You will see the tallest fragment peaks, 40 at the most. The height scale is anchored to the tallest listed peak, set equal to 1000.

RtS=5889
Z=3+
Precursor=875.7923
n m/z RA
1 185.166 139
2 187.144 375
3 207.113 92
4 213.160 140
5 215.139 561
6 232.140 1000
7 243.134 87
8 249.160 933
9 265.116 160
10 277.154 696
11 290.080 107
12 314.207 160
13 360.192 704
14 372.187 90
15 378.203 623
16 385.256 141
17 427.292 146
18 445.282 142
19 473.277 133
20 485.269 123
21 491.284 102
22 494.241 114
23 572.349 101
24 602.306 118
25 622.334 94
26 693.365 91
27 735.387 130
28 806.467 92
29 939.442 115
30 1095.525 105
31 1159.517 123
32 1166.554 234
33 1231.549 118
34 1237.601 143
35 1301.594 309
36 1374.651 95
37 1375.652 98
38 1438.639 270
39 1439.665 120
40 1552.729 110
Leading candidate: LYTLVLGSQVLHAAGYGM(ox)GLAFDGR
Probability: 0.90
Modifications: oxidation on M18 | Formula: C119H185N31O34S | Calculated monoisotopic mass: 2624.3421 Da | Mass error: +4.9 ppm | Share of listed intensity explained: 84% | Order taken from the database: L1-Y2, V5-L11, G15-Y16, G17-M18, G19-A21, F22-D23, G24-R25
Fragment ions: 185.166 LV-CO internal, 187.144 TL-CO internal, 213.160 LV internal, 215.139 TL internal, 232.140 y2, 249.160 a2, 265.116 YT internal, 277.154 b2, 314.207 TLV internal, 360.192 b3-H2O, 372.187 GSQV internal, 378.203 b3, 427.292 TLVL internal, 473.277 b4-H2O, 491.284 b4, 494.241 y4, 572.349 b5-H2O, 735.387 y7, 939.442 y9, 1095.525 y11-CH4SO, 1159.517 y11, 1166.554 y12-CH4SO, 1237.601 y13-CH4SO, 1301.594 y13, 1374.651 y14-CH4SO, 1375.652 y14-CH4SO 13C, 1438.639 y14

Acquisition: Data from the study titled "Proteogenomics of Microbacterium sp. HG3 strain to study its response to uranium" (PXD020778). The sample originates from Microbacterium sp. Sample conditions: strain: HG3. Protein digestion was performed with trypsin. The mass spectrometer used for acquisition was Q Exactive HF.